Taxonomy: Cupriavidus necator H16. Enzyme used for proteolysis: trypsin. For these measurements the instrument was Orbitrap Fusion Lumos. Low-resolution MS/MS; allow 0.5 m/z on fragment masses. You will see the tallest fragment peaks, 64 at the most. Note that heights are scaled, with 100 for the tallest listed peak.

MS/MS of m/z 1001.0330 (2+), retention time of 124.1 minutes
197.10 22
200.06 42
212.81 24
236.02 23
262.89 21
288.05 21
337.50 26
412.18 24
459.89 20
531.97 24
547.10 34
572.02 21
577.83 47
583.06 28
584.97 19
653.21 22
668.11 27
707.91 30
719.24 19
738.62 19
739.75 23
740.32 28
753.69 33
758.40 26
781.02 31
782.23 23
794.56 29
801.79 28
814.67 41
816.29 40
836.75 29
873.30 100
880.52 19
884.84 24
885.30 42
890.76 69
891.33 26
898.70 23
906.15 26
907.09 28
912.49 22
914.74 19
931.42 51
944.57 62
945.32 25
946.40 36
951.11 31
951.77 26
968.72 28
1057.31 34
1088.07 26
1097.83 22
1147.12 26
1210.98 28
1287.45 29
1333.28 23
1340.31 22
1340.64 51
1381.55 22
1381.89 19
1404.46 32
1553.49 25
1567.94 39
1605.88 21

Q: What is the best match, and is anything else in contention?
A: AQGLVQAM(+15.99)EIAGPGFINLR
How sure: secure

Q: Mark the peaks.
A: 288.05 [y2] | 719.24 [y6] | 816.29 [y7] | 873.30 [y8] | 944.57 [y9] | 1333.28 [y12] | 1404.46 [y13] | 200.06 [b2] | 668.11 [b7] | 1057.31 [y10 or b10]

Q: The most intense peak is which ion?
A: The ion y8 gives the peak at m/z 873.30; it corresponds to the last 8 residues (GPGFINLR), charge 1+.